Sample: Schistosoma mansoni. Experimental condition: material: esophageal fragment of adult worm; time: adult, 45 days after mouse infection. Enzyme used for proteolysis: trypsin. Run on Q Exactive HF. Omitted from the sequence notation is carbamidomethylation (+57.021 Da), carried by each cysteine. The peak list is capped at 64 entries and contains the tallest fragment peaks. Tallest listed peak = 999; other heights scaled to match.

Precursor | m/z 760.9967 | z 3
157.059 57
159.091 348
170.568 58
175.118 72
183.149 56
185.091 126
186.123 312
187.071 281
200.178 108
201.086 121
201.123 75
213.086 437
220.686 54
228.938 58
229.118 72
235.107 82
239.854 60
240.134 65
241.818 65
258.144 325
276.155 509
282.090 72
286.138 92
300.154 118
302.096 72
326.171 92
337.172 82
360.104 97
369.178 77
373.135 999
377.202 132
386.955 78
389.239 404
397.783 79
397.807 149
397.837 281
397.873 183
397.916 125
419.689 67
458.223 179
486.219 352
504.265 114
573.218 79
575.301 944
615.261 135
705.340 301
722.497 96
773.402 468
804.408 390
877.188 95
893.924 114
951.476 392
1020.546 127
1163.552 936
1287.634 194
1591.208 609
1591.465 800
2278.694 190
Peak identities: y2 +EK 276.155 | y3 +T 377.202 | y6 +NDV 705.340 | y7 +V 804.408 | y8 +F 951.476 | y10 +PD 1163.552 | b5 573.218 | y2-H2O 258.144 | a2 186.123 | int. DDE 360.104 | W immonium 159.091
Call: NVDDEWETEPDFVNDVTEK
Confidence: 0.90
Other possibilities: nothing close
Formula: C98H141N23O40; Intensity explained: 29%; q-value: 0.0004